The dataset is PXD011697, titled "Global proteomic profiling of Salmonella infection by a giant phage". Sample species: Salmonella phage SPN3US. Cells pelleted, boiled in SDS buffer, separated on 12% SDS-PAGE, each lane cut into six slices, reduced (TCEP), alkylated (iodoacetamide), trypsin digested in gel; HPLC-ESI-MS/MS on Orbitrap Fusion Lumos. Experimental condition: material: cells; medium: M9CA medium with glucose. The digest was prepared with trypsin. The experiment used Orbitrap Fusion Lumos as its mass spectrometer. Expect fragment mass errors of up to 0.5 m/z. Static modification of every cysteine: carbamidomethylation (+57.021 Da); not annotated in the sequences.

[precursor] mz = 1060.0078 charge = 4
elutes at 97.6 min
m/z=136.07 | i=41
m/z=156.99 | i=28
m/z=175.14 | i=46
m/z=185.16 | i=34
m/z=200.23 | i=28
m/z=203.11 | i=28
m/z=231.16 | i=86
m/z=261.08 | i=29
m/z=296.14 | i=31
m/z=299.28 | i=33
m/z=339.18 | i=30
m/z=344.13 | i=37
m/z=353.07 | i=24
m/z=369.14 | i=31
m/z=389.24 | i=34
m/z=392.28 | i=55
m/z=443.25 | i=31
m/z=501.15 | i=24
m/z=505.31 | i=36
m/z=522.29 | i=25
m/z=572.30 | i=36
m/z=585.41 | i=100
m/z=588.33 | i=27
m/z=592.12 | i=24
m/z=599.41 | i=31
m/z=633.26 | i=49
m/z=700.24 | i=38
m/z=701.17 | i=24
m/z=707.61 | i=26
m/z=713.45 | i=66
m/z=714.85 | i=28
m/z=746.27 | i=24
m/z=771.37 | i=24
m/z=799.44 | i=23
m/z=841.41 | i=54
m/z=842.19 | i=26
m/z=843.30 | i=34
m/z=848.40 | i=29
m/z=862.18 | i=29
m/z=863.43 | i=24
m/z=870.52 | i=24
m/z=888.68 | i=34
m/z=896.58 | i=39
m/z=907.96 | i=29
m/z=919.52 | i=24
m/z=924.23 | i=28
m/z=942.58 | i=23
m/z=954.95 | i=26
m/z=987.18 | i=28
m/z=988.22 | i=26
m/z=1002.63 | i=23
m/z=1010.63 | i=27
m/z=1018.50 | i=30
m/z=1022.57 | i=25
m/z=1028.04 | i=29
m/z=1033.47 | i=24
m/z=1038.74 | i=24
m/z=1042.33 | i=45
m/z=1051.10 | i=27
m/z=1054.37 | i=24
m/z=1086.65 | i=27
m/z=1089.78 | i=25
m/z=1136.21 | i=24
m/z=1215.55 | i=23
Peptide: TEIPFM[Oxidation]LQSGFPSEEEQVAQYQGMLQM[Dioxidation]FNDKPVTLR, 25%; alternatively TEIPFM[Oxidation]LQSGFPSEEEQVAQYQGM[Dioxidation]LQMFNDKPVTLR, 15%
Localization is not certain.
Precursor neutral mass: 4236.002 Da
Peak identities (top candidate):
m/z 136.07: imm(Y)
m/z 175.14: y(1)
m/z 203.11: a(2)
m/z 231.16: b(2)
m/z 344.13: b(3)
m/z 389.24: y(3)
m/z 585.41: y(5)
m/z 588.33: b(5)
m/z 713.45: y(6)
m/z 841.41: y(14)²⁺
m/z 848.40: b(7)
m/z 942.58: y(8)
m/z 987.18: y(16)²⁺
m/z 1033.47: b(18)²⁺
m/z 1051.10: y(17)²⁺
m/z 1086.65: y(18)²⁺
m/z 1136.21: y(19)²⁺